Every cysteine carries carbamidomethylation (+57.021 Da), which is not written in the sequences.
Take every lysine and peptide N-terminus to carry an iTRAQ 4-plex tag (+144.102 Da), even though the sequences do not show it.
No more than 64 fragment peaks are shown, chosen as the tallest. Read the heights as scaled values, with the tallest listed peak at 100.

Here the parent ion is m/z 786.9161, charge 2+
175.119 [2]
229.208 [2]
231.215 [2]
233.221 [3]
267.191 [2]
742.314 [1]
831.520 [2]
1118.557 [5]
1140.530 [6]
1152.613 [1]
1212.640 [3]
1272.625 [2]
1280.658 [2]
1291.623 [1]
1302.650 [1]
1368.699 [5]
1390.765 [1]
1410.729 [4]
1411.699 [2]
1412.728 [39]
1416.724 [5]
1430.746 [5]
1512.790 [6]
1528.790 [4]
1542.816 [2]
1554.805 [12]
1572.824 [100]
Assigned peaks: {"y1 +R": 175.119, "y6": 831.520, "y9 +MVE(+21.98)": 1212.640, "b5": 742.314, "b9-NH3": 1280.658, "prec": 1572.824}
Best hit: SEMVEVKPSTR and a sodium ion in place of a proton (+21.982 Da), position not fixed by the fragments - 0.40

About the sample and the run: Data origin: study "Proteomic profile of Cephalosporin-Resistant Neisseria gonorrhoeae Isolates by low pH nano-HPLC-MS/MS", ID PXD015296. The sample originates from Neisseria gonorrhoeae. The sample: material: cells; medium: GC agar; time: 20 h growth; extract: whole-cell lysate, tryptic peptides; itraq channels: reference strain ATCC 49226 (114) and three cephalosporin-resistant clinical isolates (115, 116, 117). The proteins underwent trypsin digestion. The mass spectrometer used for acquisition was Q Exactive.